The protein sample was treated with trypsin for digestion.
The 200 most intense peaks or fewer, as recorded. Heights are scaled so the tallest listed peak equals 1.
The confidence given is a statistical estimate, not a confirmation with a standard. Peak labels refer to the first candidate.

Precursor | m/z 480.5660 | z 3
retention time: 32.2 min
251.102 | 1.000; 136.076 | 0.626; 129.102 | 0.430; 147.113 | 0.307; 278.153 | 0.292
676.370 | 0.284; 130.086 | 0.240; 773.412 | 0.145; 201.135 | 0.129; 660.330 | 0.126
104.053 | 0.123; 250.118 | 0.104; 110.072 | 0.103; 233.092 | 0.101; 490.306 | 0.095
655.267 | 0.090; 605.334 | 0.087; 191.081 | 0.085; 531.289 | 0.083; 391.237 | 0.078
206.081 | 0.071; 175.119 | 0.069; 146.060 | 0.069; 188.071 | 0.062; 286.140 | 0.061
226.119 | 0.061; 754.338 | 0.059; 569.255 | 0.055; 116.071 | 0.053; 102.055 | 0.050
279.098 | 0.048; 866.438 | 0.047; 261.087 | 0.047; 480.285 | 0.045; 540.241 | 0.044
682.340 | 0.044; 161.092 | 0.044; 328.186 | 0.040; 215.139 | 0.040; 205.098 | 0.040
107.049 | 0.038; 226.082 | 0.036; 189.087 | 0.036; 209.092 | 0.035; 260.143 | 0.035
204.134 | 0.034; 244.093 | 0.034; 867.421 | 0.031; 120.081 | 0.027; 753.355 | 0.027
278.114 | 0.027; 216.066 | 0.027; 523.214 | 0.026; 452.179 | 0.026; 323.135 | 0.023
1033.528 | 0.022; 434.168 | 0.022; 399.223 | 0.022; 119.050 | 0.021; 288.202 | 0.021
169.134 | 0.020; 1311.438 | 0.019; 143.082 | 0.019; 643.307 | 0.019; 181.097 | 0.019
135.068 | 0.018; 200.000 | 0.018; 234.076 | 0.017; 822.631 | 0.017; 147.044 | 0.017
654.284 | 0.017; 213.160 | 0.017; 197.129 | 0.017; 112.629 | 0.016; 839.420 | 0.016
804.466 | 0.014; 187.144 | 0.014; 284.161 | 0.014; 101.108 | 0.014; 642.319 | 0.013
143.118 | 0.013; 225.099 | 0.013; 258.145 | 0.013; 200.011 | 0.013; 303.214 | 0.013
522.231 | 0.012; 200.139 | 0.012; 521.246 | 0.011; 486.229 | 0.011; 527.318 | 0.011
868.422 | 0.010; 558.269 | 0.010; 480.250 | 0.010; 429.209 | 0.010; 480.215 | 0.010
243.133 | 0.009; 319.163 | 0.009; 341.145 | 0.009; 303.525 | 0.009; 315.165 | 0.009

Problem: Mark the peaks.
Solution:
101.108: immonium K
104.053: immonium M
129.102: y1-H2O
130.086: y1-NH3
136.076: immonium Y
147.113: y1
200.139: int(KA)
213.160: int(VI)
244.093: int(QD)
251.102: a2
260.143: y2-H2O
261.087: b2-H2O
278.153: y2
279.098: b2
286.140: int(ADV)
315.165: int(KAD)
328.186: int(DVI)
391.237: y3
399.223: int(ADVI)
429.209: int(DNKA)
486.229: int(QDNK)
490.306: y4
605.334: y5
676.370: y6
804.466: y7
1033.528: y9

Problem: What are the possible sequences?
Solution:
- DYQDNKADVIMK (0.99)